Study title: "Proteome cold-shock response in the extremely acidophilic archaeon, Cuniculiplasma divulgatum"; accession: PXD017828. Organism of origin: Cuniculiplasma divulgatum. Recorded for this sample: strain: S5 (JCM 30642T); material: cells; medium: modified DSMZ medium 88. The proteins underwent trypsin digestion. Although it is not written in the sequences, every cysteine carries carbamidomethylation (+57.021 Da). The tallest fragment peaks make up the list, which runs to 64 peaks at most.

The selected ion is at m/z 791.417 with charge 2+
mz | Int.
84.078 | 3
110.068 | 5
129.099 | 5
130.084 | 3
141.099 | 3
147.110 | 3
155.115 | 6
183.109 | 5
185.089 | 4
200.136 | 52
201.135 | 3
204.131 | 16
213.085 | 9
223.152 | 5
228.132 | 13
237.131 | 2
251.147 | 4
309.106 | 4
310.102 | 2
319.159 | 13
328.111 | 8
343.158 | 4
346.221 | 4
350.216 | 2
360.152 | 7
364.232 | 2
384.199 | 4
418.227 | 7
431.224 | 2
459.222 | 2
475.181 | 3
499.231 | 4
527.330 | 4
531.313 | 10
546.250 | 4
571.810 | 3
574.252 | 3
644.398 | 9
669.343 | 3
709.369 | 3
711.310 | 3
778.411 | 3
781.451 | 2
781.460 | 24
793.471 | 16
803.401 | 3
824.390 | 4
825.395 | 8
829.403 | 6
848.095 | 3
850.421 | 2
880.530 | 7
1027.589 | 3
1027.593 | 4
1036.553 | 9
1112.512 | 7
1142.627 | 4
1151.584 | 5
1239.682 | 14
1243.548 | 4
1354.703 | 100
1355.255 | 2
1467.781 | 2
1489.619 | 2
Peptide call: NIDPDFVHILVDGK, probability 99%
Modifications: none; Calculated mass: 1580.8199 Da; Cleavages seen: 12 of 13; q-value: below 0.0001; Measured neutral mass: 1580.819 Da
Matched peaks:
y1-NH3	130.084
a2	200.136
y2	204.131
internal-DP	213.085
b2	228.132
y3	319.159
internal-DPD	328.111
b3	343.158
internal-VHI	350.216
internal-PDF	360.152
internal-HIL	364.232
y4	418.227
internal-PDFV	459.222
internal-DPDF	475.181
internal-DFVH	499.231
y5	531.313
y10++	571.810
y6	644.398
y12-NH3++	669.343
b13-H2O++	709.369
y7	781.460
y8	880.530
y9	1027.593
y10	1142.627
y11	1239.682
y12	1354.703
y13	1467.781